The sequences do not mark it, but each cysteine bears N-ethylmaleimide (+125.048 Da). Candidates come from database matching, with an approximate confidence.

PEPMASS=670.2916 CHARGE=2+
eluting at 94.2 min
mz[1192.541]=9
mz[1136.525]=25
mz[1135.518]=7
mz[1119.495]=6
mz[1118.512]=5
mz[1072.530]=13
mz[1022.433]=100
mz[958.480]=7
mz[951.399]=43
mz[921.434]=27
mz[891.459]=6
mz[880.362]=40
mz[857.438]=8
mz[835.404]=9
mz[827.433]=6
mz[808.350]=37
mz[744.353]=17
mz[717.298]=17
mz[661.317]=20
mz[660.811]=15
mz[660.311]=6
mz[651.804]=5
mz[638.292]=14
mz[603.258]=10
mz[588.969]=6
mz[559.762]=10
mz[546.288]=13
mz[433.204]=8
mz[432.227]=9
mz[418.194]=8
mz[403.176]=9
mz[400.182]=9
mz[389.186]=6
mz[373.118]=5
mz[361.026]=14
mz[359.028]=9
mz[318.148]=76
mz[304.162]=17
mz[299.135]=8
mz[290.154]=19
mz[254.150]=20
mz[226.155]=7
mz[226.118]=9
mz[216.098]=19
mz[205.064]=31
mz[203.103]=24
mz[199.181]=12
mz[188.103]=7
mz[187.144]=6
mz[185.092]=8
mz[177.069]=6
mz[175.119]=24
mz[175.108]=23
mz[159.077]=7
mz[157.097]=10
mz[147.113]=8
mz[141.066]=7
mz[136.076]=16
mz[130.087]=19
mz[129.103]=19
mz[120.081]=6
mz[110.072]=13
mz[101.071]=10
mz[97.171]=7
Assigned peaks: y1 (175.119) | y2 (403.176) | y4 (603.258) | y5 (717.298) | y6 (880.362) | y7 (951.399) | y8 (1022.433) | y9 (1135.518) | y10 (1192.541) | b2 (205.064) | b3 (318.148) | b4 (389.186) | b2-CH4SO (141.066) | b3-CH4SO (254.150) | a2 (177.069) | a3 (290.154) | p-CH4SO^2 (638.292) | Imm-Y (136.076)
Assignment: M(ox)GIAAYNAECR
Estimated confidence: very high
Alternative assignments: none in contention
PTMs: oxidation on M1
Chemical formula: C55H86N16O19S2
Monoisotopic mass: 1338.5697 Da
Precursor mass error: -0.8 ppm
Protein match: Isoleucine--tRNA ligase, cytoplasmic (IleRS, Q8MSW0)
Location: 119-129
Order not fixed by the main ion series: A8-E9
Probably co-isolated: TTNTLM(ox)DLEER (2+), giving b2 (203.103) | y2 (304.162) | b4 (418.194) | y3 (433.204) | y4 (546.288) | y5 (661.317) | y6 (808.350) | y7 (921.434) | y9 (1136.525)

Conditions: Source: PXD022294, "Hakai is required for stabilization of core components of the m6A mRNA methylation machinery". The material is from Drosophila melanogaster. Experimental condition: strain: S2R+; material: cells; genotype: control knockdown (lacZ dsRNA). The protease here was trypsin. Instrument used: Q Exactive Plus. Fragmentation used: HCD.